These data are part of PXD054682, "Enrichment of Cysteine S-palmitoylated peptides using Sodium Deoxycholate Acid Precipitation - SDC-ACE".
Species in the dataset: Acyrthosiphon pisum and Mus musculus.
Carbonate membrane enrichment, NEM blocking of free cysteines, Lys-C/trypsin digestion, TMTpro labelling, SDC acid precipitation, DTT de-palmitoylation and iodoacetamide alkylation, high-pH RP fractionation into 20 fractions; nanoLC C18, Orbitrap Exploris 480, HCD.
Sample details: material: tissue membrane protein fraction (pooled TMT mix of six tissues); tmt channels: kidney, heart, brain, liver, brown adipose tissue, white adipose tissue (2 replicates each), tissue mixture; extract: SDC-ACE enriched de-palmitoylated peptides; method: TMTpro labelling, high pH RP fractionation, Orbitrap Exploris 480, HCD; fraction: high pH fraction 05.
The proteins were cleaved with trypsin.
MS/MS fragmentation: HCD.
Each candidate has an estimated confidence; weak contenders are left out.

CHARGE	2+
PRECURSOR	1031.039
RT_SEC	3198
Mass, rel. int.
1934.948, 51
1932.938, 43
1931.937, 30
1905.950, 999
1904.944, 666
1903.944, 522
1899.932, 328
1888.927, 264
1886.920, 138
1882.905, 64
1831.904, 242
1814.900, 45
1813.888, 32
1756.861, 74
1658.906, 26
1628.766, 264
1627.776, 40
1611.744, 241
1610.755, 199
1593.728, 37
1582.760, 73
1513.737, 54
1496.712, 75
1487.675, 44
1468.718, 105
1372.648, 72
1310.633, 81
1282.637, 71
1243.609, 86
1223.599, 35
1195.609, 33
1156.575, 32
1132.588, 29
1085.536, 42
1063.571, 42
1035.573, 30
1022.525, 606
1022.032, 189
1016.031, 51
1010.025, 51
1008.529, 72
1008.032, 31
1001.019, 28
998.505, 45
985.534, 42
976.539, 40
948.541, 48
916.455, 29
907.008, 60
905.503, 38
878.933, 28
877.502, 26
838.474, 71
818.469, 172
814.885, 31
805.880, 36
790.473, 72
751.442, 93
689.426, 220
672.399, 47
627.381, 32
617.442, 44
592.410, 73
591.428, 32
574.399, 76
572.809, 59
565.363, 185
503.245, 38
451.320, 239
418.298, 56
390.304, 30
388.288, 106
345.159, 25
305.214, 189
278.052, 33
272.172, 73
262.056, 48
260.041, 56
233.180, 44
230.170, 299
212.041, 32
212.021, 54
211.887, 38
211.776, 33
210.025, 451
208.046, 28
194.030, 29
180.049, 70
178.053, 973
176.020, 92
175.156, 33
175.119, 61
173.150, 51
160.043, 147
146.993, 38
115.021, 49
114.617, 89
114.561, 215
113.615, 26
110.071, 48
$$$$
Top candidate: (+304.21)-IRDESASC(+57.02)SWNK(+304.21), probability 0.99
Mods: a TMTpro tag on the N-terminus, carbamidomethylation on C8 and a TMTpro tag on K12
Elemental formula: C75[13C]14H143N21[15N]4O28S
Monoisotopic mass: 2060.0606 Da
Intensity explained: 30%
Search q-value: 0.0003
Protein: Xylulose kinase (Xylb, Q3TNA1)
Position in protein: 361-372
Protein's organism: Mus musculus
Precursor neutral mass: 2060.063 Da
Residues the ladder does not order: none
What each peak is:
cleaved tag 305.214
a1 390.304
b1 418.298
y1 451.320
y2 565.363
b2 574.399
b3-NH3 672.399
b3 689.426
y3 751.442
a4 790.473
b11²⁺ 805.880
b4 818.469
y4 838.474
a5 877.502
b5 905.503
a6 948.541
b6 976.539
y5 998.505
p-H2O²⁺ 1022.032
p-NH3²⁺ 1022.525
a7 1035.573
b7 1063.571
y6 1085.536
y7 1156.575
a8 1195.609
b8 1223.599
y8 1243.609
a9 1282.637
b9 1310.633
y9 1372.648
a10 1468.718
y10 1487.675
b10 1496.712
a11 1582.760
b11-NH3 1593.728
b11 1610.755